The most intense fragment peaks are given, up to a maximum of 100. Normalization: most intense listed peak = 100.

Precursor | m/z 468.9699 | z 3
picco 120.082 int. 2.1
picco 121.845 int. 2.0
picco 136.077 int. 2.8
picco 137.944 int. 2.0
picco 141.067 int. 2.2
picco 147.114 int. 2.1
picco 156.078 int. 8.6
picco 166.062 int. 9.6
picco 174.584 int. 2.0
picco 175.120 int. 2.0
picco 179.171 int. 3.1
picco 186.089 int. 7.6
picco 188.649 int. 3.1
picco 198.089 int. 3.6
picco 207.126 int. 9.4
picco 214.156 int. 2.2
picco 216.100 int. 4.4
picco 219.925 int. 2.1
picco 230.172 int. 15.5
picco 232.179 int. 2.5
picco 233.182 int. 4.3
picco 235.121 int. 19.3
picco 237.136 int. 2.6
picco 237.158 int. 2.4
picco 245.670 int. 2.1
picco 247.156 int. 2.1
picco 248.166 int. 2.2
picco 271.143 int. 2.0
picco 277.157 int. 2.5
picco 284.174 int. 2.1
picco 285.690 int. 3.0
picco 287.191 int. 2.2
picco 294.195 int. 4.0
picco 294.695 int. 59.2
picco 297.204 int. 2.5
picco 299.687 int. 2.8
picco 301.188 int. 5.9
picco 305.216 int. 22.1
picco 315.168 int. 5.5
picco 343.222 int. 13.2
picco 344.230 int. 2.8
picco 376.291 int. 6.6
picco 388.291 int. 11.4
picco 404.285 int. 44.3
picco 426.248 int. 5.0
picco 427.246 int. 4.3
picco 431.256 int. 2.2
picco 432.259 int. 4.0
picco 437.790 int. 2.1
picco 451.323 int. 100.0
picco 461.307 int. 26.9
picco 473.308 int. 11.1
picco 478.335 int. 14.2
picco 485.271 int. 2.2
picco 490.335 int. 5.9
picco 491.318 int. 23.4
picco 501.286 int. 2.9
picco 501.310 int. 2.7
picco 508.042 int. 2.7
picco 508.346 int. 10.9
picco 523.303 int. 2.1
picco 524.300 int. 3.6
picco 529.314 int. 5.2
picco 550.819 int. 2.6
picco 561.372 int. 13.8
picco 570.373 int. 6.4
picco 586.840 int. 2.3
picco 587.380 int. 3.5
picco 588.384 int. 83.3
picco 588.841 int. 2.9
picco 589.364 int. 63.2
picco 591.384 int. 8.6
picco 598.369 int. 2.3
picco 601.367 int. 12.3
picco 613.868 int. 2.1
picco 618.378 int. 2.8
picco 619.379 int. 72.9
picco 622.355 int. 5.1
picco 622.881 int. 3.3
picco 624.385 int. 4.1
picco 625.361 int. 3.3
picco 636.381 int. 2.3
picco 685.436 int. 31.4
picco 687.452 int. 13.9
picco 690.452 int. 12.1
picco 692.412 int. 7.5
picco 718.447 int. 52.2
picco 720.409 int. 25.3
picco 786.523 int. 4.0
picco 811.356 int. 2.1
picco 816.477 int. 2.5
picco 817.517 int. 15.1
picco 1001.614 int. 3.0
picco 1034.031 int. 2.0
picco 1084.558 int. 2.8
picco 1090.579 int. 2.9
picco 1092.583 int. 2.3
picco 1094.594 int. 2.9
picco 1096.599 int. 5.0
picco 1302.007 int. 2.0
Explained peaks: 451.323 is y1 +K(tmtpro), 588.384 is y2 +H, 294.695 is y2^2, 687.452 is y3 +V, 344.230 is y3^2, 786.523 is y4 +V, 1001.614 is y6 +SQ, 501.310 is y6^2, 404.285 is b1 +(tmtpro)-V, 491.318 is b2 +S, 619.379 is b3 +Q, 718.447 is b4 +V, 817.517 is b5 +V, 570.373 is y2-H2O, 473.308 is b2-H2O, 601.367 is b3-H2O, 376.291 is a1, 591.384 is a3, 690.452 is a4, 198.089 is internal SQ-H2O, 216.100 is internal SQ, 237.136 is internal VH, 315.168 is internal SQV, 305.216 is cleaved tag
Rank 1: (tmtpro)-VSQVVHK(tmtpro) - near certain, 99%
Monoisotopic mass: 1403.8746 Da | Precursor mass error: +9.4 ppm | Intensity explained: 55% | Order not fixed by the main ion series: none
Likely interfering peptide: (tmtpro)-VGQMPHK(tmtpro) [z=3] - 461.307 is b2, 589.364 is b3, 685.436 is y3, 720.409 is b4, 816.477 is y4

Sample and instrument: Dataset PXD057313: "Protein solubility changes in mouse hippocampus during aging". Sample from Mus musculus. The sample: run type: fraction series; material: hippocampus; fraction: 9. Protease used: trypsin. Acquired on Orbitrap Exploris 480 with HCD.